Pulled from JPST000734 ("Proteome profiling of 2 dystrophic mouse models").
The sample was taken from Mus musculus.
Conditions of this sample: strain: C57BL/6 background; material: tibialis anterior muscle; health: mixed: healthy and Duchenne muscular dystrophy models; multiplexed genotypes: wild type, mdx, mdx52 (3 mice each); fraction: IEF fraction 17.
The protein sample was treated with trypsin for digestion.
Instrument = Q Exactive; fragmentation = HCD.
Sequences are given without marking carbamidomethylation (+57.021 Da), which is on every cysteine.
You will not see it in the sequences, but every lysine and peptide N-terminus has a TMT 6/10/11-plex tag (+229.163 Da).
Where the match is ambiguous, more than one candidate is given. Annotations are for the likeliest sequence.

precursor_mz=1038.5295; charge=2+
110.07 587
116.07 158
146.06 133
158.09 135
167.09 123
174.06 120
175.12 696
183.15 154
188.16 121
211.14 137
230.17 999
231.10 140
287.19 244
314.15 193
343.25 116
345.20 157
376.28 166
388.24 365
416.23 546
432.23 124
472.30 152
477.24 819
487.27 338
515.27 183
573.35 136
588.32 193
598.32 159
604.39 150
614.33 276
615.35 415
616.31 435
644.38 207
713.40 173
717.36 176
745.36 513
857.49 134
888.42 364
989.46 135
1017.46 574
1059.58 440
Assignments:
- y1+, 175.12
- y5+, 615.35
- y9+, 1059.58
- b1+, 287.19
- b2+, 416.23
- b3+, 487.27
- b4+, 616.31
- b5+, 745.36
- b6+, 888.42
- b7+, 1017.46
- y1-NH3+, 158.09
- y5-NH3+, 598.32
- a2+, 388.24
- a4+, 588.32
- a5+, 717.36
- a7+, 989.46
- internal LP-CO, 183.15
- internal LP, 211.14
- internal TE, 231.10
- cleaved tag, 230.17
Potential peptides: {"GEAEEE[Methyl]EPFSLPLTER": 0.85}
Elemental formula: C88[13C]4H143N20[15N]O33
Theoretical neutral mass: 2075.0262 Da
Share of listed intensity explained: 63%
Taxon: Mus musculus
Neutral mass: 2075.044 Da
Order not shown by the fragments: P8-L11, P12-E15